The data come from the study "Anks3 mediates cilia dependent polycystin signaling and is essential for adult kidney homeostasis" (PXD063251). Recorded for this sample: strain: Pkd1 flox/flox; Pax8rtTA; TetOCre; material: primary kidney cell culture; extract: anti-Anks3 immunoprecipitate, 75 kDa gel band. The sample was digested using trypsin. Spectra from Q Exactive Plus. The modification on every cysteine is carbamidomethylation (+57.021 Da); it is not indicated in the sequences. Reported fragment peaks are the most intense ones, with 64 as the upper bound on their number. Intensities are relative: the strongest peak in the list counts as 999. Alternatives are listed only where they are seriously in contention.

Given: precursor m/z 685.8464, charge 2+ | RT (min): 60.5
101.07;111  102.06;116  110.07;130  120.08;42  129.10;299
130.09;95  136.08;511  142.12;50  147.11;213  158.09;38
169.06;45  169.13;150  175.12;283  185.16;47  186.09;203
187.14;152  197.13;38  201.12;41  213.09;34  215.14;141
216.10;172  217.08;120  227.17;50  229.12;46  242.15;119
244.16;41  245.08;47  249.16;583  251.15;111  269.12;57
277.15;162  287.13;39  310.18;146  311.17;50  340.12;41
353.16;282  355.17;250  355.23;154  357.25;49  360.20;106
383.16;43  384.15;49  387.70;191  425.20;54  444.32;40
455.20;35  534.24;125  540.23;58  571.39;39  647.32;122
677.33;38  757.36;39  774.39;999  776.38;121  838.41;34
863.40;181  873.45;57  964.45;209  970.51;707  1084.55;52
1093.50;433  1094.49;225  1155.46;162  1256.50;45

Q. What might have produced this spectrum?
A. ANTNPVPCGLTAR - 0.99

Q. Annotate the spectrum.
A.
158.09	a2
169.06	b2-NH3
175.12	y1
186.09	b2
269.12	b3-H2O
287.13	b3
311.17	internal NPV
383.16	b4-H2O
384.15	b4-NH3
387.70	y7²⁺
677.33	y6
757.36	y7-NH3
774.39	y7
873.45	y8
970.51	y9
1084.55	y10

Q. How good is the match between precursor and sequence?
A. Theory gives m/z 685.8459; the error is then +0.7 ppm.